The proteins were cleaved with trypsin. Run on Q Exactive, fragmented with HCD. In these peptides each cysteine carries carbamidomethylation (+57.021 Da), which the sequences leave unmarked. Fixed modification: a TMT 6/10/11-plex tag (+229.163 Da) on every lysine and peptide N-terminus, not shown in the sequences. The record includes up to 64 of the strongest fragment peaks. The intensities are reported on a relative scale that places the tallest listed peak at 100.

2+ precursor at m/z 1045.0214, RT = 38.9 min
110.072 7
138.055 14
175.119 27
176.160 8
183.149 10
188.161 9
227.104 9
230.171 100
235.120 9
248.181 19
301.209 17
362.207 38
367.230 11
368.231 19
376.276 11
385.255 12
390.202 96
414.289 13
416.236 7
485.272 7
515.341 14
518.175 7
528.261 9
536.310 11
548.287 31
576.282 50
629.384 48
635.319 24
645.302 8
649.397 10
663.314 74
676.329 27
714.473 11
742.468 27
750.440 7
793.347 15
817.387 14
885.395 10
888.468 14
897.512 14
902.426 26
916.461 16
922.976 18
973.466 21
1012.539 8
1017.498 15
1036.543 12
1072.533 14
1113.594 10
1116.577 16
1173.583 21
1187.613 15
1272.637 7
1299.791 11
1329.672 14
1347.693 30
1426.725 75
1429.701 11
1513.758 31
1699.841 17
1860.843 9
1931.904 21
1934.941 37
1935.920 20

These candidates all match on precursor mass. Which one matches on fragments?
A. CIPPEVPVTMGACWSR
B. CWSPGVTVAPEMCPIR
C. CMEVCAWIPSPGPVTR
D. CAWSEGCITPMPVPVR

CWSPGVTVAPEMCPIR (B). Series b and y, matched ions: 3 for A, 19 for B, 3 for C and 3 for D.

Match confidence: high, 99%
Ions assigned: 175.119 y1+, 227.104 int. PE, 230.171 intact tag, 362.207 a1+, 368.231 y3-NH3+, 385.255 y3+, 390.202 b1+, 518.175 int. PEMC, 528.261 y4-NH3+, 548.287 a2+, 576.282 b2+, 635.319 a3+, 645.302 b3-H2O+, 663.314 b3+, 676.329 y5+, 817.387 b5+, 885.395 y7-NH3+, 888.468 a6+, 902.426 y7+, 916.461 b6+, 973.466 y8+, 1017.498 b7+, 1072.533 y9+, 1116.577 b8+, 1173.583 y10+, 1187.613 b9+, 1329.672 y12+, 1426.725 y13+, 1513.758 y14+, 1699.841 y15+